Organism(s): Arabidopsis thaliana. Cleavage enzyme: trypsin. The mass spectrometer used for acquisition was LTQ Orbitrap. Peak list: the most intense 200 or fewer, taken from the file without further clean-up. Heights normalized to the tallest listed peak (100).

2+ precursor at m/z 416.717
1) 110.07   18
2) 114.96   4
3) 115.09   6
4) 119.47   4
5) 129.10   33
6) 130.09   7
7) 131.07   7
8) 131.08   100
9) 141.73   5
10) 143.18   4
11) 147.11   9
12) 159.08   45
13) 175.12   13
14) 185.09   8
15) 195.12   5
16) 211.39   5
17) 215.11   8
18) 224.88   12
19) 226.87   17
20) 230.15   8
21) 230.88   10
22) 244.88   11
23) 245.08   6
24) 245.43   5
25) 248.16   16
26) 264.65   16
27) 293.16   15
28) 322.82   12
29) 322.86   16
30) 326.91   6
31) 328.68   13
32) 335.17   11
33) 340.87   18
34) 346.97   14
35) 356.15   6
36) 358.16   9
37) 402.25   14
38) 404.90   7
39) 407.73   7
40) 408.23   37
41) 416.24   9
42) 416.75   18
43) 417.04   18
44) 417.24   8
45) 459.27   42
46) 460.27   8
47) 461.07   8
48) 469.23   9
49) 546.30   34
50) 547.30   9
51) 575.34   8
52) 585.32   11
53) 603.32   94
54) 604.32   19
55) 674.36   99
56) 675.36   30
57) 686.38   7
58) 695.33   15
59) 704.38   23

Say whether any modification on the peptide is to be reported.
None to report.

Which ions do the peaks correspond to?
175.12  y1 +R
402.25  y4 +GLG
459.27  y5 +G
546.30  y6 +S
603.32  y7 +G
674.36  y8 +A
159.08  b2 +SA
215.11  y2-NH3
264.65  y6-H2O(2+)
293.16  y7-H2O(2+)
328.68  y8-H2O(2+)
131.08  a2
460.27  y5 isotope
547.30  y6 isotope
604.32  y7 isotope
675.36  y8 isotope

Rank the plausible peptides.
SAAGSGGLGR, 99%

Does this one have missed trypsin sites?
None.

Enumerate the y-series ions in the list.
y1, y4, y5, y6, y7 and y8.

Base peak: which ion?
mz=131.08; ion=a2; description=the first 2 residues (SA), charge 1+, minus CO